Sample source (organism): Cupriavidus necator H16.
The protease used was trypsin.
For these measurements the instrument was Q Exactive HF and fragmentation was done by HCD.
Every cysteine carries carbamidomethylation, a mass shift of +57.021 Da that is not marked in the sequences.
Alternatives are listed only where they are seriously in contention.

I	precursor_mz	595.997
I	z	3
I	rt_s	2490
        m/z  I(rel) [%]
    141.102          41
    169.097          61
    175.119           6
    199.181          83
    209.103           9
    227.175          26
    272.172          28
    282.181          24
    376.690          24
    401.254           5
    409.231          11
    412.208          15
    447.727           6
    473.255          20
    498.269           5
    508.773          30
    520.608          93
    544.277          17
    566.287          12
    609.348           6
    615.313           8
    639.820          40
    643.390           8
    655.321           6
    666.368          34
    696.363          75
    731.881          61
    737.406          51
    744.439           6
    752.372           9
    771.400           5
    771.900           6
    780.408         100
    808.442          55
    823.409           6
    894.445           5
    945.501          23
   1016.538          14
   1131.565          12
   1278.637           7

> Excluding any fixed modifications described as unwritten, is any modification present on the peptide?
None to report.

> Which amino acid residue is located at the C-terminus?
Arginine, written R.

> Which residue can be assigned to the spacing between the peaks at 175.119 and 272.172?
The match is proline (P): gap 97.053, residue mass 97.053.

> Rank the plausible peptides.
LLPALFDAHAAGSLHPR
Confidence in the match: 99%

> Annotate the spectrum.
175.119 y1, 272.172 y2, 409.231 y3, 609.348 y5, 666.368 y6, 737.406 y7, 808.442 y8, 945.501 y9, 473.255 y9 2+, 1016.538 y10, 508.773 y10 2+, 1131.565 y11, 566.287 y11 2+, 1278.637 y12, 639.820 y12 2+, 696.363 y13 2+, 731.881 y14 2+, 780.408 y15 2+, 520.608 y15 3+, 227.175 b2, 771.400 y15-H2O 2+, 771.900 y15-NH3 2+, 199.181 a2, 141.102 int PA-CO, 169.097 int PA, 209.103 int AH, 282.181 int LPA, 544.277 int PALFD, 615.313 int PALFDA